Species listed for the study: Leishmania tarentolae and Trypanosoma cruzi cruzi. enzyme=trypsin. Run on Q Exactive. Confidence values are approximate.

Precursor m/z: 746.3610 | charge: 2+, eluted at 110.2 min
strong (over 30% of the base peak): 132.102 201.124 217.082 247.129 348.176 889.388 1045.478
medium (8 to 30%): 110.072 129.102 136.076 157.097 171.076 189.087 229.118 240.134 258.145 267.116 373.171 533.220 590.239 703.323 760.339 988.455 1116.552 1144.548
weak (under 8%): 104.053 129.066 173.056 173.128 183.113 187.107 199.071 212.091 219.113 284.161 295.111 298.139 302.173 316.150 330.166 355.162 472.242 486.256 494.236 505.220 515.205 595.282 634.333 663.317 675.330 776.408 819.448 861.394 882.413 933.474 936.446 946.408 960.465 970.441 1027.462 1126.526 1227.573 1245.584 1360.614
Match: YMTHGLGEVGVTDI
Reliability: confident
Competing matches: none
Elemental formula: C65H102N16O22S | Monoisotopic mass: 1490.7075 Da | Precursor mass error: -0.1 ppm | Backbone bonds with an ion: 11 of 13 | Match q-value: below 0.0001 | Taxon: Leishmania tarentolae | Order taken from the database: Y1-M2, T3-H4
Identified fragments:
| m/z | ion |
|---|---|
| 132.102 | y1 |
| 247.129 | y2 |
| 348.176 | y3 |
| 295.111 | b2 |
| 533.220 | b4 |
| 590.239 | b5 |
| 703.323 | b6 |
| 760.339 | b7 |
| 889.388 | b8 |
| 988.455 | b9 |
| 1045.478 | b10 |
| 1144.548 | b11 |
| 1245.584 | b12 |
| 1360.614 | b13 |
| 229.118 | y2-H2O |
| 330.166 | y3-H2O |
| 486.256 | y5-H2O |
| 515.205 | b4-H2O |
| 970.441 | b9-H2O |
| 1027.462 | b10-H2O |
| 1126.526 | b11-H2O |
| 1227.573 | b12-H2O |
| 267.116 | a2 |
| 505.220 | a4 |
| 675.330 | a6 |
| 861.394 | a8 |
| 960.465 | a9 |
| 1116.552 | a11 |
| 129.102 | int. VG-CO |
| 157.097 | int. VG |
| 173.128 | int. VT-CO |
| 183.113 | int. VT-H2O |
| 189.087 | int. TD-CO |
| 199.071 | int. TD-H2O |
| 201.124 | int. VT |
| 217.082 | int. TD |
| 240.134 | int. GVT-H2O |
| 258.145 | int. GVT |
| 298.139 | int. VTD-H2O |
| 316.150 | int. VTD |
| 373.171 | int. GVTD |
| 104.053 | M immonium |
| 110.072 | H immonium |
| 136.076 | Y immonium |